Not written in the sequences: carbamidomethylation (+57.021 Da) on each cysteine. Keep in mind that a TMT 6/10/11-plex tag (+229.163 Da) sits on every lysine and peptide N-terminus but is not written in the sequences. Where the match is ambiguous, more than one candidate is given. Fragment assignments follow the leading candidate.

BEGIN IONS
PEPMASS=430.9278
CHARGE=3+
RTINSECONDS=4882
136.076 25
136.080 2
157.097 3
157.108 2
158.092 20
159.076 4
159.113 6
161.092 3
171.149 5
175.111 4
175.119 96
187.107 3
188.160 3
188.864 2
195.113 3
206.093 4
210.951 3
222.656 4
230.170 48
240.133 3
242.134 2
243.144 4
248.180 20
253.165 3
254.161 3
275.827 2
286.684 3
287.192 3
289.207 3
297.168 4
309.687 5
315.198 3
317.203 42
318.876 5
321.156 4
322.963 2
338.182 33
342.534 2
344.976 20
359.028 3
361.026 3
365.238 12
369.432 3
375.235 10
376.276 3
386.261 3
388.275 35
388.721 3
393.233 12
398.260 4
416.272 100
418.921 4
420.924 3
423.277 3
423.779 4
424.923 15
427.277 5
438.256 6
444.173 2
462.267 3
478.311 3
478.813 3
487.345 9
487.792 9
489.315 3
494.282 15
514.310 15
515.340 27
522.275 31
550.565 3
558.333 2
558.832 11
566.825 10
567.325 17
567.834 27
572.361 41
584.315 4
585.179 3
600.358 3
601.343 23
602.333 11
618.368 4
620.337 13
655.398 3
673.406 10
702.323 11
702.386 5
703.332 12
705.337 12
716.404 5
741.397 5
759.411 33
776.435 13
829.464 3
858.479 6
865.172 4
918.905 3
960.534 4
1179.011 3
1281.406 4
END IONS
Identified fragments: 175.119 y1+; 222.656 y3++; 618.368 y5+; 309.687 y5++; 776.435 y7+; 388.721 y7++; 438.256 y8++; 487.792 y9++; 317.203 b1+; 416.272 b2+; 515.340 b3+; 572.361 b4+; 673.406 b5+; 558.832 b9++; 157.108 y1-H2O+; 158.092 y1-NH3+; 427.277 y3-NH3+; 514.310 y4-NH3+; 600.358 y5-H2O+; 601.343 y5-NH3+; 702.386 y6-NH3+; 759.411 y7-NH3+; 858.479 y8-NH3+; 398.260 b2-H2O+; 655.398 b5-H2O+; 829.464 b7-H2O+; 289.207 a1+; 388.275 a2+; 487.345 a3+; 424.923 p-H2O+++; 157.097 int VG; 159.076 int GT; 230.170 tag ion
Plausible peptides:
1. SVVGTSSLRR	99%
Error: -0.2 ppm | Intensity explained: 57% | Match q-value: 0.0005 | Neutral mass: 1289.762 Da | Order not shown by the fragments: L8-R9

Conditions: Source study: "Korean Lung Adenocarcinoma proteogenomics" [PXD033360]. The sample was obtained from Homo sapiens. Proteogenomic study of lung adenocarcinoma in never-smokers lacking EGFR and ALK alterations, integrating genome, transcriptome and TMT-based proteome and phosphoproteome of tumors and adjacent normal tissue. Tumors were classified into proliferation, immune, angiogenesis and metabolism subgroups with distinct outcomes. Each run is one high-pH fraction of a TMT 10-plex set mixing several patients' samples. The sample: material: lung tissue; clinical group: never-smoker lung adenocarcinoma without EGFR or ALK alteration; extract: tryptic peptides, high-pH reversed-phase fraction, global proteome; fraction: 2. For digestion, trypsin was used. Precursors were fragmented using HCD; instrument: Q Exactive.